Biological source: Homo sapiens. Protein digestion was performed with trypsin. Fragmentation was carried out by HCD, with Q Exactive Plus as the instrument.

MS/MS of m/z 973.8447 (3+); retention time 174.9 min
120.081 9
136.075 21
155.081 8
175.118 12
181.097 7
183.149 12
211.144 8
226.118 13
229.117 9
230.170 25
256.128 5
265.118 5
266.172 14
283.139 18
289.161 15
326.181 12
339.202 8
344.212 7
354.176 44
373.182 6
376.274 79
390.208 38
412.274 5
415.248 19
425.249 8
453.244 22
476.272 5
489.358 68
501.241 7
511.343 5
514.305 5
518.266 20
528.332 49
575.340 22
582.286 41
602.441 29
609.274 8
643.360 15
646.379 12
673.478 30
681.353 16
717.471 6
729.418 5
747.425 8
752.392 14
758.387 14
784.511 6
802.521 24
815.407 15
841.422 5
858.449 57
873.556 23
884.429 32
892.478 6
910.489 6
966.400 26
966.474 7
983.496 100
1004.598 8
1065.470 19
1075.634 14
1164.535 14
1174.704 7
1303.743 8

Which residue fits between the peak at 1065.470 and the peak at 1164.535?
A gap of 99.065 fits valine (V), residue mass 99.068.

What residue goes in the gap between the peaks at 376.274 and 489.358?
Taking the difference yields 113.084, in agreement with leucine or isoleucine (L/I), residue mass 113.084.

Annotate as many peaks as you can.
int(PG)	155.081
int(PGA)	226.118
int(ID)	229.117
intact tag	230.170
int(PGAG)	283.139
b1	344.212
int(PGAGA)	354.176
y1	376.274
b2	415.248
int(PGAGAV)	453.244
y2	489.358
b3	528.332
y3	602.441
b4	643.360
y4	673.478
b5	758.387
y5-18	784.511
y5	802.521
b6	815.407
y6	873.556
b7	966.400
y7	1004.598
b8	1065.470
y8	1075.634
b9	1164.535
y9	1174.704
y10	1303.743

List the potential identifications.
[TMT6plex]-NAIDDGC[Trioxidation]VVPGAGAVEVAMAEALIK[TMT6plex] - high